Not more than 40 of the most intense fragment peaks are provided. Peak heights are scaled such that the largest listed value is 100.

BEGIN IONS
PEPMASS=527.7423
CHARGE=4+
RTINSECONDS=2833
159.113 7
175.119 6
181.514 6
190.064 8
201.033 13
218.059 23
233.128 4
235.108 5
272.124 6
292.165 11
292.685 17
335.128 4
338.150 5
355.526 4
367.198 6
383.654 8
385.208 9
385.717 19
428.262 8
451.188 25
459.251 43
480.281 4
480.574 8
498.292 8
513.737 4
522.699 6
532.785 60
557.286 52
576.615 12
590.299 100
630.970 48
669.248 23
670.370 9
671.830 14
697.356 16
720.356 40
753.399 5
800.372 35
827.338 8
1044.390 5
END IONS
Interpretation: GC[+57.0215]YKC[+57.0215]PYDFFADRPGVR - 99%
Modifications: carbamidomethylation on C2 and carbamidomethylation on C5
Chemical formula: C94H134N26O26S2
Theoretical neutral mass: 2106.9404 Da
Backbone bonds with an ion: 12 of 16
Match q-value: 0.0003
Measured neutral mass: 2106.940 Da
Residues whose order the peaks leave open: G1-C2, A11-D12, P14-V16
Identified fragments: 175.12 y1, 190.06 a2, 218.06 b2, 292.17 internal-YK, 292.69 y5^2, 335.13 b5^2, 355.53 y9^3, 383.65 b6^2, 385.72 y7^2, 428.26 y4, 459.25 y8^2, 480.57 y12^3, 522.70 b8^2, 532.79 y9^2, 576.62 y14^3, 590.30 y10^2, 630.97 y15^3, 669.25 b5, 671.83 y11^2, 720.36 y12^2, 753.40 y7-NH3, 800.37 y13^2, 1044.39 b8

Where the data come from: The sample analysed here came from Chlamydomonas reinhardtii. Experimental condition: strain: CC-4422 (dhc1b-3, mt+); genotype: dhc1b-3 temperature-sensitive dynein-2 heavy chain mutant; material: cilia; treatment: 34 °C for 10 hours, in situ DSSO cross-linking; medium: Tris-acetate-phosphate (TAP); extract: DSSO cross-linked peptides, size exclusion chromatography fraction; fraction: SEC B12. Proteins were proteolysed with trypsin. Acquired on Orbitrap Eclipse.